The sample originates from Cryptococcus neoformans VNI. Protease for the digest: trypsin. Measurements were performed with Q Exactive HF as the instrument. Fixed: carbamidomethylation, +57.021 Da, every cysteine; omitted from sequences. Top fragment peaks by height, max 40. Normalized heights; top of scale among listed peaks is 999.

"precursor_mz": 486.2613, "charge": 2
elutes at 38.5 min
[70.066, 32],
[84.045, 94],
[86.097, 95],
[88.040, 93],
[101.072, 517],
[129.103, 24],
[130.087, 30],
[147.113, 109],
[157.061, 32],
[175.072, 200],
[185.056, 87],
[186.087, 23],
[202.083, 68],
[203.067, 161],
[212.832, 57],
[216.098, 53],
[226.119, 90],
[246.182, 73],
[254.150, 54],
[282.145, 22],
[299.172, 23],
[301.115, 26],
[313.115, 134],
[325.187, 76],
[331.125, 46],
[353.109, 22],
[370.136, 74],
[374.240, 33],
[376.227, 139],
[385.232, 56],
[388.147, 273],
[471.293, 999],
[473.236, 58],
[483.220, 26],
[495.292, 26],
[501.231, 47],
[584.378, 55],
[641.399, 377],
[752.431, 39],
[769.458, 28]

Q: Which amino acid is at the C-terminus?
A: Lysine (K).

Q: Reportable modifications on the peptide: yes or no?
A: None.

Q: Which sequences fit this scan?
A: DSQGIPQVK - almost certain, 99%

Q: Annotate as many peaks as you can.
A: Imm-P at 70.066, Imm-Q-NH3 at 84.045, Imm-L/I at 86.097, a1 at 88.040, Imm-Q at 101.072, y1-H2O at 129.103, y1-NH3 at 130.087, y1 at 147.113, a2 at 175.072, b2-H2O at 185.056, internal QG at 186.087, b2 at 203.067, internal SQ at 216.098, internal PQ at 226.119, y2 at 246.182, internal QGI at 299.172, b3-H2O at 313.115, internal PQV at 325.187, b3 at 331.125, b4-H2O at 370.136, y3 at 374.240, y7^2 at 385.232, b4 at 388.147, y4 at 471.293, a5 at 473.236, b5-H2O at 483.220, b5 at 501.231, y5 at 584.378, y6 at 641.399, y7-NH3 at 752.431, y7 at 769.458

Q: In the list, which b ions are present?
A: b2, b3, b4 and b5.

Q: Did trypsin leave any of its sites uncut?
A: Zero missed sites.